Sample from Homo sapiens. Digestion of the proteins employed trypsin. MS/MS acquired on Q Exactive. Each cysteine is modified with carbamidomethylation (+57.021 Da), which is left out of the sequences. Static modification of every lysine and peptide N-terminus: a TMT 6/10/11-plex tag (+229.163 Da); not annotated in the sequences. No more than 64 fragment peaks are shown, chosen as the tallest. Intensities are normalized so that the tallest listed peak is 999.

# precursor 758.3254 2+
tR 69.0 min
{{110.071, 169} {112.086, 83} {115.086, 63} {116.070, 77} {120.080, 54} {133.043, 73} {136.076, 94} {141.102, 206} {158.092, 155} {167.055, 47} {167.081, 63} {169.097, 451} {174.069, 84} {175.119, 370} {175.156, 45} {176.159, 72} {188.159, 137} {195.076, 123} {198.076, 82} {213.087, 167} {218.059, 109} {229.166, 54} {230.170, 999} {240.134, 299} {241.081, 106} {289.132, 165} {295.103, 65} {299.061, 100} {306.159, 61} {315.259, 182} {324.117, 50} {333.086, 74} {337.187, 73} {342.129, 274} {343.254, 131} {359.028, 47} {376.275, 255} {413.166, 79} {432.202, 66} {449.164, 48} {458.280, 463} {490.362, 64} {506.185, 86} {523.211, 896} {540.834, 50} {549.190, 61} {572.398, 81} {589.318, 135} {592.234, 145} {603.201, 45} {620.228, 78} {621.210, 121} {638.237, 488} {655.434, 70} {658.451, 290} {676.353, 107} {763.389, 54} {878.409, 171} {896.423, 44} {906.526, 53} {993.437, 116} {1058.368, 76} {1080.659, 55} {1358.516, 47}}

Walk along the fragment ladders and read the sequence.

Since the precursor at m/z 758.3254 has charge 2+, its neutral mass is 1514.636 Da.

y series (read from the C-terminus; start 19.018, water plus a proton):
y1 175.119: +156.101 = R
y2 306.159: +131.040 = M
y4 523.211: +217.052 = a gap that fits C(+57.02) + G (order open)
y5 638.237: +115.026 = maybe D
y ion 1058.368: +420.131 = a gap (residues unknown)
From the final y ion to the whole peptide (MH+): 457.28 = a gap that fits D + L/I, or E + V, or M + P, after taking off the terminal +229.16 (order open)

The b series is read from the N-terminus and starts from a proton (1.007):
b1 343.254: +342.247 = L/I with the terminal +229.16
b2 458.280: +115.026 = D
b3 589.318: +131.038 = M
b4 676.353: +87.035 = S
b5 763.389: +87.036 = S
b6 878.409: +115.020 = maybe D
b7 993.437: +115.028 = maybe D

So far the sequence reads LDMSS[115.020][115.028][217.052]MR, with masses in place of the unread parts. Leu and Ile weigh the same, so both are written L.

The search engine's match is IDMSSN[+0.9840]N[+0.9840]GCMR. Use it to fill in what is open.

- N[+0.9840]: calculated 115.027, observed 115.020
- N[+0.9840]: calculated 115.027, observed 115.028
- GC[+57.0215]: calculated 217.052, observed 217.052
Calculated mass 1514.637 Da; observed 1514.636 Da.

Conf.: confident
Peak identities:
112.086  imm R-NH3
133.043  imm C(cam)
158.092  y1-NH3
175.119  y1
230.170  tag ion
289.132  y2-NH3
306.159  y2
315.259  a1
333.086  N[+0.9840]GC internal
343.254  b1
449.164  y3-NH3
458.280  b2
506.185  y4-NH3
523.211  y4
589.318  b3
621.210  y5-NH3
638.237  y5
676.353  b4
763.389  b5
878.409  b6
993.437  b7
1058.368  y9